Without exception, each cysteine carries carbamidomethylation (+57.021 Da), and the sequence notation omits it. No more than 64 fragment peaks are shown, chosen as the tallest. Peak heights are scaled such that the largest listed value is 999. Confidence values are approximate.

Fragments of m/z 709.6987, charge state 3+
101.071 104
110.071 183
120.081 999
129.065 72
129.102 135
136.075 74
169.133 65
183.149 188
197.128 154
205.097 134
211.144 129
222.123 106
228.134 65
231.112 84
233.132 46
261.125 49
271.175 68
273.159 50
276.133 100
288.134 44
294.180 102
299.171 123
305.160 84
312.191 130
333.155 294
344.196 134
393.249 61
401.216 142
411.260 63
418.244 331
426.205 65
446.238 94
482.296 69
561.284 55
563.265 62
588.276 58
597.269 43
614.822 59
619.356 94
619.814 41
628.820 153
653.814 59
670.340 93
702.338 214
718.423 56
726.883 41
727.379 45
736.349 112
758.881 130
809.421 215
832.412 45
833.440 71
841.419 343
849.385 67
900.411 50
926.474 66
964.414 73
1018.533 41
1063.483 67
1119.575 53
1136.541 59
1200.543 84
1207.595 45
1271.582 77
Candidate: GAFGLPITVAHVDGQTHM(+15.99)LF
Probability: 90%
Other possibilities: none
Mods: oxidation on M18 | Molecular formula: C97H147N25O27S | Matched intensity: 64% | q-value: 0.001 | Organism: Homo sapiens | Precursor neutral mass: 2126.074 Da | Stretches of unproven order: G1-A2, P6-I7, T8-V9, G14-T16, M18-F20
Identified fragments:
  426.205 y3
  563.265 y4
  849.385 y7
  964.414 y8
  1063.483 y9
  1200.543 y10
  1271.582 y11
  736.349 y13(2+)
  841.419 y15(2+)
  926.474 y17(2+)
  129.065 b2
  276.133 b3
  333.155 b4
  446.238 b5
  1136.541 y10-CH4SO
  809.421 y15-CH4SO(2+)
  832.412 y15-H2O(2+)
  101.071 a2
  305.160 a4
  418.244 a5
  183.149 LP-CO internal
  205.097 FG internal
  211.144 LP internal
  233.132 M(+15.99)L-CO internal
  261.125 M(+15.99)L internal
  294.180 PIT-H2O internal
  312.191 PIT internal
  411.260 PITV internal
  482.296 PITVA internal
  619.356 PITVAH internal
  110.071 imm. H
  120.081 imm. F

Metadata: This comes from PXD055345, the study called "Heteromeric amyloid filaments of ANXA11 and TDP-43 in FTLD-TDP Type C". The sample analysed here came from Homo sapiens. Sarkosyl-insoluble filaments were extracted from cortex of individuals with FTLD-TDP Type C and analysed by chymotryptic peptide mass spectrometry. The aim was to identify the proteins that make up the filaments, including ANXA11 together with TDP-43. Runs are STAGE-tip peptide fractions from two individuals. Sample details: material: prefrontal cortex, sarkosyl-insoluble filament extract; clinical group: FTLD-TDP type C; extract: sarkosyl-insoluble, chymotrypsin digest; fraction: 5. Enzyme used for proteolysis: chymotrypsin. Acquired on Q Exactive Plus with HCD.